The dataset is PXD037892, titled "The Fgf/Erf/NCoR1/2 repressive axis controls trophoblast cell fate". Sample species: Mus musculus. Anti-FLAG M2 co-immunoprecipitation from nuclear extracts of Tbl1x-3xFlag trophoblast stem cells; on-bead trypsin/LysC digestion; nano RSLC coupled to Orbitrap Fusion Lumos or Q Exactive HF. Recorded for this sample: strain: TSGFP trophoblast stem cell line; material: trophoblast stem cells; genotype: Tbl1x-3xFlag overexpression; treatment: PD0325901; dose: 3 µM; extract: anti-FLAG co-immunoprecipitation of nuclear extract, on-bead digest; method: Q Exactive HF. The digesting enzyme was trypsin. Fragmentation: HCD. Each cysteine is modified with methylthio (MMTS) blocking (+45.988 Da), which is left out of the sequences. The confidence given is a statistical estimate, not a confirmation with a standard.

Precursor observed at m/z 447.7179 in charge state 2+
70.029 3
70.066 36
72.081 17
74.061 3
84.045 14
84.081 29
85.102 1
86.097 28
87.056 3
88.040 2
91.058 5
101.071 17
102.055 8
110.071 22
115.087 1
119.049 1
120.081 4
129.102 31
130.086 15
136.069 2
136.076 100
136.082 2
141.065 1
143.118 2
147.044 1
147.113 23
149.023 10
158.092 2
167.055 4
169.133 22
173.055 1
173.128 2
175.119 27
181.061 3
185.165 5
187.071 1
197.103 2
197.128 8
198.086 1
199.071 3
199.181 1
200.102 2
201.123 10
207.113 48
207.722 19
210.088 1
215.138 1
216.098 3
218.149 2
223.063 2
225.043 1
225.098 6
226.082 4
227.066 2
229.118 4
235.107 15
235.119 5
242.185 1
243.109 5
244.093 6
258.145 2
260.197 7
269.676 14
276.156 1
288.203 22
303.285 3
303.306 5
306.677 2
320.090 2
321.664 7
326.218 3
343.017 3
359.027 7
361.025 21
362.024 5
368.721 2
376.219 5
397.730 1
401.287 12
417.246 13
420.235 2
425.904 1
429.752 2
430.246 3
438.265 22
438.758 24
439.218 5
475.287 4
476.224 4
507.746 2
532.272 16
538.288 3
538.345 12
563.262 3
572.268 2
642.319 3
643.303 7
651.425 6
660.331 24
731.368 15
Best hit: YAQDELR
Confidence in the match: confident
Could also be: none
Molecular formula: C38H59N11O14; Monoisotopic mass: 893.4243 Da; Precursor error: -3.4 ppm; Explained intensity: 41%; Protein match: Midasin (Mdn1, A2ANY6); Location: 3245-3251; Neutral mass: 893.421 Da
Interpreted peaks: y(1)+ = 175.119, y(2)+ = 288.203, y(3)+ = 417.246, y(4)+ = 532.272, y(5)+ = 660.331, y(6)+ = 731.368, b(2)+ = 235.107, y(1)-NH3+ = 158.092, y(5)-H2O+ = 642.319, y(5)-NH3+ = 643.303, y(5)-H2O++ = 321.664, a(2)+ = 207.113, Imm-E-H2O = 84.045, Imm-L/I = 86.097, Imm-D = 88.040, Imm-Q = 101.071, Imm-E = 102.055, Imm-Y = 136.076